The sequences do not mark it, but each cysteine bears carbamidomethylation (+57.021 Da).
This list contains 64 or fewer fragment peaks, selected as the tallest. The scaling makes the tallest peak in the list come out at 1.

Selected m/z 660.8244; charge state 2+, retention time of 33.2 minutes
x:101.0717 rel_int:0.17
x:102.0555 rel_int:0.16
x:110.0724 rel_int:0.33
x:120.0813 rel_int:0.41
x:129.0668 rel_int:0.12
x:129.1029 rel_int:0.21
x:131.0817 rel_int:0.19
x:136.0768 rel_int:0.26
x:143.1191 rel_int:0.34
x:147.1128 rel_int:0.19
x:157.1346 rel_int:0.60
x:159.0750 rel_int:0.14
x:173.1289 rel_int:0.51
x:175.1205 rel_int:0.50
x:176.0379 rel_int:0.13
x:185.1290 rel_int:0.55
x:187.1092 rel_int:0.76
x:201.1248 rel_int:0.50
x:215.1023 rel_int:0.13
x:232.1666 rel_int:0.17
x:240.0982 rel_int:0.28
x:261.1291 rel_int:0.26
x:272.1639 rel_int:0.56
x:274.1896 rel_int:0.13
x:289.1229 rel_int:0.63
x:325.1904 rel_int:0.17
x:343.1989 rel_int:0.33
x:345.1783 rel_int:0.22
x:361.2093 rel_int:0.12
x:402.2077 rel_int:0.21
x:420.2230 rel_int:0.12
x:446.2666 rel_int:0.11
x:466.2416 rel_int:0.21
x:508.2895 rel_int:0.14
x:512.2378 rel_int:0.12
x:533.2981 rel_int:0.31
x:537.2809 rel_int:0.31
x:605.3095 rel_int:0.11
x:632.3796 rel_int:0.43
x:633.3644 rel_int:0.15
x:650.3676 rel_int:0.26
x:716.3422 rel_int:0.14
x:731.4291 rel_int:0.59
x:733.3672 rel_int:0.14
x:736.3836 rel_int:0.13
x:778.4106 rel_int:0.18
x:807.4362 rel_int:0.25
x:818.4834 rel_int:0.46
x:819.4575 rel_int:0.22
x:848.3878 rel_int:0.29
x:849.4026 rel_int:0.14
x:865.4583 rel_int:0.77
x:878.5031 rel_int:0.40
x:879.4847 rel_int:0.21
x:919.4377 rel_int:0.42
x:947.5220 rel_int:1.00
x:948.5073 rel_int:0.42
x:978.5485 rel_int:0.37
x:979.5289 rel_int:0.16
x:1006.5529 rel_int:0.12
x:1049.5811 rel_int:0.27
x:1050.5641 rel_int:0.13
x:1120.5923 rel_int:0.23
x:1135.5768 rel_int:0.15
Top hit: (fo)-M(ox)LLADQGQSWK 40% or anything else 60%
Precursor neutral mass: 1319.634 Da
Peak identities: y1 147.1128; y3 420.2230; y5 605.3095; y6 733.3672; y7 848.3878; y8 919.4377; b1 176.0379; b2 289.1229; b3 402.2077; b6 716.3422; y1-H2O 129.1029; a2 261.1291; imm Q 101.0717

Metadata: The sample was sourced from Homo sapiens. The sample: material: kidney biopsy, formalin-fixed paraffin-embedded; clinical group: focal segmental glomerulosclerosis (children). The sample was digested using trypsin. Acquired on Q Exactive HF with HCD.